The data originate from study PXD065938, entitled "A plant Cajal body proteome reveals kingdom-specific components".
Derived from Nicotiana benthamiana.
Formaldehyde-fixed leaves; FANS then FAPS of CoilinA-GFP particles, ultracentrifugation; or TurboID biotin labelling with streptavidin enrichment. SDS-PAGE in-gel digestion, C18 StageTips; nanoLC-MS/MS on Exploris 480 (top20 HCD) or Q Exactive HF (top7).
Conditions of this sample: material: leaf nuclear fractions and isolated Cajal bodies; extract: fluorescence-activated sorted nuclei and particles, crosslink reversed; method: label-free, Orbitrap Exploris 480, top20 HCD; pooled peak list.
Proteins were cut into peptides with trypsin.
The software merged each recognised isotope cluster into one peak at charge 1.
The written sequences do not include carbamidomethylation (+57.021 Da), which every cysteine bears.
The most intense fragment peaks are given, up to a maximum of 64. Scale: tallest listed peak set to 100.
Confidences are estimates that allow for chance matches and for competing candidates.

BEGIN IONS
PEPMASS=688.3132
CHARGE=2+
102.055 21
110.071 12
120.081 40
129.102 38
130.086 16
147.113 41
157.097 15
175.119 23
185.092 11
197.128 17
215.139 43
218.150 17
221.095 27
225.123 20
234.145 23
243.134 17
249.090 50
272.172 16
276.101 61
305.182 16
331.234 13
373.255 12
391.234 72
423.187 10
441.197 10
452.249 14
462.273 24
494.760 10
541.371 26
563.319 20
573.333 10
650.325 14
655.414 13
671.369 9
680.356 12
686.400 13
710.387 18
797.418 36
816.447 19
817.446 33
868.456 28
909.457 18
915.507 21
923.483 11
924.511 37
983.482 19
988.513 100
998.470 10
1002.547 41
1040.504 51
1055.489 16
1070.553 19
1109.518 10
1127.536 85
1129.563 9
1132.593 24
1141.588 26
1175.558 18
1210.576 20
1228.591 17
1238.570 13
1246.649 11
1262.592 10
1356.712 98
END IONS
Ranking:
1) M(ox)TSGDASFTAPFK, probability 0.99
Theoretical neutral mass: 1374.6126 Da; Matched intensity: 38%; Cleavages seen: 11 of 12; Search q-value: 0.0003; Protein: Probable protein arginine N-methyltransferase 1.2 (LOC107771977, A0A1S3Y446); Position in protein: 288-300; Measured neutral mass: 1374.612 Da
Fragment annotation: F immonium = 120.081 | y1-H2O = 129.102 | y1-NH3 = 130.086 | y1 = 147.113 | b2-CH4SO = 185.092 | a2 = 221.095 | b2 = 249.090 | y3 = 391.234 | y4 = 462.273 | y5 = 563.319 | y6 = 710.387 | y7 = 797.418 | y8 = 868.456 | y9 = 983.482 | y10 = 1040.504 | y11-H2O = 1109.518 | y11 = 1127.536 | y12-H2O = 1210.576 | y12 = 1228.591